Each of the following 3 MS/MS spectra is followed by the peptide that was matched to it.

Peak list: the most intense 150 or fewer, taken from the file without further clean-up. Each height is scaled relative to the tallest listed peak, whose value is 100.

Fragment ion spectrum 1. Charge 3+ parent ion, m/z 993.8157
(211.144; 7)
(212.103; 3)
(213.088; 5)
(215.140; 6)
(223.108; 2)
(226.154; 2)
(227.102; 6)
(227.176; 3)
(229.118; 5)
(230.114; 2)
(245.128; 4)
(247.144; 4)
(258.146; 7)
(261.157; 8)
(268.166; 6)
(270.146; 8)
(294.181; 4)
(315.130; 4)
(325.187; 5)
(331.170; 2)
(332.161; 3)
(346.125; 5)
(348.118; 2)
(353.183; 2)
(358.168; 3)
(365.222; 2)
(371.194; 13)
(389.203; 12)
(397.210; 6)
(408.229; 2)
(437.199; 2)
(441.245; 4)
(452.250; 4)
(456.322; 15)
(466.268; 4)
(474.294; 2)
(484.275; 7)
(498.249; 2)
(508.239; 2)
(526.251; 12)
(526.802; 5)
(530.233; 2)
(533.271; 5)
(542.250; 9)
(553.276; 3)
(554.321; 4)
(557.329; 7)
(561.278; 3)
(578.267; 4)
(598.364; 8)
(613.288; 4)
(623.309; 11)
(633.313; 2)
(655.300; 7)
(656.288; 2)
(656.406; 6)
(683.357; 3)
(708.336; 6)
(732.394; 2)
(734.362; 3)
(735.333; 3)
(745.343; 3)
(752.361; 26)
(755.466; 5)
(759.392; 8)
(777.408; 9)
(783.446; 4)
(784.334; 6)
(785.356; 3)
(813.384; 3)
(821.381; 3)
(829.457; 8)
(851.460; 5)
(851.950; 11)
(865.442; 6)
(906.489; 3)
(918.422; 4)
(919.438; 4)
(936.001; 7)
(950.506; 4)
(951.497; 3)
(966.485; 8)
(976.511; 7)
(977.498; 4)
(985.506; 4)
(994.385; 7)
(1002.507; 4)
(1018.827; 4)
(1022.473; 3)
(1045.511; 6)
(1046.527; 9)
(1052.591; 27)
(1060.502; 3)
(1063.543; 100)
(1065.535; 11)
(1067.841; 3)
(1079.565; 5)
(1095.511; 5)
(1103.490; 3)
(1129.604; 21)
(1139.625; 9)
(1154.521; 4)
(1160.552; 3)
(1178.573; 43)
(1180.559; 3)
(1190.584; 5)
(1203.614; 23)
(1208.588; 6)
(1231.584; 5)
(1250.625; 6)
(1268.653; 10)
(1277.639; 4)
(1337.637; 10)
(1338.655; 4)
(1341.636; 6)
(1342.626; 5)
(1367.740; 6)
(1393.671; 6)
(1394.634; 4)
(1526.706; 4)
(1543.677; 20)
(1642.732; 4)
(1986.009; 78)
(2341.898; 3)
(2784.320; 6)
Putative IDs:
1. SSLTIQFVEGQFVDSYDPTIENTFNK [99%]
Mods: none
Error: +2.3 ppm
Species: Danio rerio
Neutral mass: 2978.425 Da
Fragment assignments:
y9: 1063.543
y10: 1178.573
y6: 752.361
y13: 1543.677
b4-H2O: 371.194
b4: 389.203
y5: 623.309
y23-H2O++: 1337.637
y9-NH3: 1046.527
b7: 777.408
y8: 966.485
b7-H2O: 759.392
y2: 261.157
b3-H2O: 270.146
b5-H2O: 484.275
b10-NH3: 1045.511
y7: 865.442
y11: 1341.636
b11: 1190.584
internal-EGQ: 315.130
y14: 1642.732
y10-H2O: 1160.552
y14-NH3++: 813.384
y6-NH3: 735.333
y3: 408.229

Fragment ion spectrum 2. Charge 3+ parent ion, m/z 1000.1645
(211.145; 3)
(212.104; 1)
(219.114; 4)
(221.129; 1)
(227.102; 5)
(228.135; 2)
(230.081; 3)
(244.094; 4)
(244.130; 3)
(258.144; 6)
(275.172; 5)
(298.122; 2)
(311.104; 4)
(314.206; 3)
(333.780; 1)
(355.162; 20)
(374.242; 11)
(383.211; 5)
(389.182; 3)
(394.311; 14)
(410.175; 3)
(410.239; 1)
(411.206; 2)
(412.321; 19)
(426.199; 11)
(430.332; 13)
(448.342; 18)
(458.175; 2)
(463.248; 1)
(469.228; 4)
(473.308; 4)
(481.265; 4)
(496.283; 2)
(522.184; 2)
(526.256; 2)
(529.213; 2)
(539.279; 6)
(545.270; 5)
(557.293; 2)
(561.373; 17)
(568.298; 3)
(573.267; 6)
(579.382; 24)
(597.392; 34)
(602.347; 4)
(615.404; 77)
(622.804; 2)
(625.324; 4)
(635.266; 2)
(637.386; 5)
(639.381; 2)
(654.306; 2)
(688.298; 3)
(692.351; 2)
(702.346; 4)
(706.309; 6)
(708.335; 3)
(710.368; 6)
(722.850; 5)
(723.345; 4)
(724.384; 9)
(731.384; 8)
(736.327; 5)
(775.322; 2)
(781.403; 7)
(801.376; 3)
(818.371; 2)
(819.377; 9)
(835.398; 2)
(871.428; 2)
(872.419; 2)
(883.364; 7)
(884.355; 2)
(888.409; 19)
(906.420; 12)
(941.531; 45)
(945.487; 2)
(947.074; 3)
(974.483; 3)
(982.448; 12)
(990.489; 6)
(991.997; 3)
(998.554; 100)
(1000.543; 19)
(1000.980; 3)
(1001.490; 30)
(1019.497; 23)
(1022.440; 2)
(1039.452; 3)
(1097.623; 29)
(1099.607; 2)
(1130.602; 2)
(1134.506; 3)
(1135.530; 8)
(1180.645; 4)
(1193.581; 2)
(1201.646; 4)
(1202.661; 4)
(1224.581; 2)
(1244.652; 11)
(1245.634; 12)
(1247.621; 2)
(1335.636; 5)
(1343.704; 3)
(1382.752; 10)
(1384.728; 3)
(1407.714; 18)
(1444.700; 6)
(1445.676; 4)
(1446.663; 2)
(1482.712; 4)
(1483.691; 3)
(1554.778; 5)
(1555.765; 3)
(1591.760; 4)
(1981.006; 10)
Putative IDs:
1. SILGGEYDALPEQAFYM[+15.9949]VGPIEEVVQK [99%]
Mods: oxidation on M17
Error: +1.2 ppm
Species: Danio rerio
Neutral mass: 2997.472 Da
Fragment assignments:
y9: 998.554
y8: 941.531
y10: 1097.623
b10: 1019.497
internal-PEQ: 355.162
b9-H2O: 888.409
y12: 1407.714
b9: 906.420
internal-PEQA: 426.199
y3: 374.242
y11: 1244.652
y6: 731.384
y17++: 990.489
internal-PEQAF: 573.267
y2-NH3: 258.144
b14: 1444.700
b6-H2O: 539.279
internal-PEQAFY: 736.327
y13: 1554.778
y2: 275.172
y4: 473.308
b15: 1591.760
y5: 602.347
b7-H2O: 702.346
internal-GGE: 244.094
internal-PIEE: 469.228
internal-PIEEV: 568.298
b3: 314.206
internal-YM[+15.9949]V: 410.175
internal-LGG: 228.135
internal-FYM[+15.9949]: 458.175
b8: 835.398
b6: 557.293
internal-AFYM[+15.9949]: 529.213
b5-H2O: 410.239

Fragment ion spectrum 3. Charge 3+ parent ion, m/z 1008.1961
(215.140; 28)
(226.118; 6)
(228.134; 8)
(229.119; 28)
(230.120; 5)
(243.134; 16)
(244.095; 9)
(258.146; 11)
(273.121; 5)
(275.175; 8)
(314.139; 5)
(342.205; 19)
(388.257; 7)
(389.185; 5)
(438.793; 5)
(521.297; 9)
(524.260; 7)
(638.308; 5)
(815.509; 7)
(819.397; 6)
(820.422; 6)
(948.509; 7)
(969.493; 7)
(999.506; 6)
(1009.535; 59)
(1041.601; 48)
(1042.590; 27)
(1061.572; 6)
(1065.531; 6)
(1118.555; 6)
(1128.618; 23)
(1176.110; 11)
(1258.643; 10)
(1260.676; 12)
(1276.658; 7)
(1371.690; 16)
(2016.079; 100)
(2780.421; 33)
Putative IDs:
1. LESSSGILEVLHC[+57.0215]ILNESPESLNIIQK [90%]
Mods: carbamidomethylation on C13
Error: -0.9 ppm
Species: Danio rerio
Neutral mass: 3021.566 Da
Fragment assignments:
y9: 1041.601
y25: 2780.421
a2: 215.140
b11: 1128.618
internal-LEV: 342.205
y12: 1371.690
b2: 243.134
y2-NH3: 258.146
y9++: 521.297
y2: 275.175
y7: 815.509
y3: 388.257

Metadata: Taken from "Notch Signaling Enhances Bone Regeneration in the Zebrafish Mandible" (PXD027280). This sample is of Danio rerio origin. Proteins were cut into peptides with trypsin. Spectra were acquired on Q Exactive HF. Fragments with a clear isotope pattern were recalculated as singly charged ions.